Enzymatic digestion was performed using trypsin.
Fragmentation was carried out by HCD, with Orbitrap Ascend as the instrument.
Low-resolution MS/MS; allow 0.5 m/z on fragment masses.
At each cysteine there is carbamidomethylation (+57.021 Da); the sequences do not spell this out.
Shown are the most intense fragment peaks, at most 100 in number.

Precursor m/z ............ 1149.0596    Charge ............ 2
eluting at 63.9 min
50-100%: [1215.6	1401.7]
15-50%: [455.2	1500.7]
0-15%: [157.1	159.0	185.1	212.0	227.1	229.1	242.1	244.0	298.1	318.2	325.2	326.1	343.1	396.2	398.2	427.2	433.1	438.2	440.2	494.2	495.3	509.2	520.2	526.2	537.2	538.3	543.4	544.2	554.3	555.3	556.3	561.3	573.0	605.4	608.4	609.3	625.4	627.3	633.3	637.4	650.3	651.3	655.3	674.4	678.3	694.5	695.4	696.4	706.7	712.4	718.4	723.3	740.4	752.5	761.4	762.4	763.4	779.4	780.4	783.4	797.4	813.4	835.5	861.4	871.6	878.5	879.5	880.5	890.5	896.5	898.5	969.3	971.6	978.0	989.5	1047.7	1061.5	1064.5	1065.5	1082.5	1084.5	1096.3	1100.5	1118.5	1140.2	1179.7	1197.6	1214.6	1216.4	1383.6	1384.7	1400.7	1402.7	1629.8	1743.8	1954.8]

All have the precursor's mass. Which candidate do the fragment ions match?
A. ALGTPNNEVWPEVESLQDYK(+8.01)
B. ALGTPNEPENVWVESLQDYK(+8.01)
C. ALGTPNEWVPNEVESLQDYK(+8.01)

Candidate A: ALGTPNNEVWPEVESLQDYK(+8.01).

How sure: almost certain
Ions assigned: y10 = 1215.6, y11 = 1401.7, y12 = 1500.7, y6 = 761.4, b4-NH3 = 326.1, b6 = 554.3, y7 = 890.5, y16++ = 978.0, b9-H2O = 878.5, y8 = 989.5, y16 = 1954.8, y4 = 561.3, b6-NH3 = 537.2, y5 = 674.4, b4 = 343.1, y6 iso1 = 762.4, b10 = 1082.5, y13 = 1629.8, y4-NH3 = 544.2, b8-NH3 = 780.4, b10-NH3 = 1065.5, y2 = 318.2, y9 = 1118.5, b8-H2O = 779.4, b10-H2O = 1064.5, y11-H2O = 1383.6, b9 = 896.5, a2 = 157.1, y10 iso1 = 1216.4, b2 = 185.1, b7-NH3 = 651.3, immonium W = 159.0, y10++ = 608.4, a6 = 526.2, b4-H2O = 325.2, b3 = 242.1, b6 iso1 = 555.3, y3 = 433.1, b5 = 440.2, b8 = 797.4, y14 = 1743.8, b6-NH3 iso1 = 538.3, y11 iso1 = 1402.7, y10-H2O = 1197.6, b7-H2O = 650.3, b11 = 1179.7, y9-H2O = 1100.5, y8-H2O = 971.6